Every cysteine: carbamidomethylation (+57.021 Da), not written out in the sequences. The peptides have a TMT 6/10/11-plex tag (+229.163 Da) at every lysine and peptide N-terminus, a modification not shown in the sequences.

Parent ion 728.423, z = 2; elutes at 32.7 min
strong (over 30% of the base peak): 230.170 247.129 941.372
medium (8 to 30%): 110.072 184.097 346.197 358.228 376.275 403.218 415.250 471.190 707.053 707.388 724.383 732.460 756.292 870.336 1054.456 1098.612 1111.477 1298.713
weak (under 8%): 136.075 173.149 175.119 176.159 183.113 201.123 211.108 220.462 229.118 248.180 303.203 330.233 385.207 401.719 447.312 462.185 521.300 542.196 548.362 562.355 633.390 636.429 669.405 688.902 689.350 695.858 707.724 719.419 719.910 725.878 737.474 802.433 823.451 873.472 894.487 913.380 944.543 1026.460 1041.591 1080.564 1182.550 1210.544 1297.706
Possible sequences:
1. QGPPDVAWK (99%)
Calculated monoisotopic mass: 1454.8287 Da; Backbone bonds with an ion: 7 of 8; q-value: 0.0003; Neutral mass: 1454.831 Da; Peptide ends: one end was not made by the enzyme
Marked peaks:
| m/z | ion |
|---|---|
| 230.170 | whole tag |
| 358.228 | b1 |
| 376.275 | y1 |
| 415.250 | b2 |
| 724.383 | b5 |
| 1098.612 | y8 |
| 732.460 | y4 |
| 562.355 | y2 |
| 1041.591 | y7 |
| 330.233 | a1 |
| 633.390 | y3 |
| 719.910 | parent-NH3++ |
| 521.300 | y7++ |
| 944.543 | y6 |
| 823.451 | b6 |
| 894.487 | b7 |
| 719.419 | parent-H2O++ |
| 1080.564 | b8 |

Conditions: The sample material stems from Oceanidesulfovibrio marinus. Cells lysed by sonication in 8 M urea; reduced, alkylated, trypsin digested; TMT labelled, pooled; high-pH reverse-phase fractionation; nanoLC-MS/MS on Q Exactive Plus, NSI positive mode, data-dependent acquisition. For digestion, trypsin was used. Precursors were fragmented using HCD; instrument: Q Exactive Plus.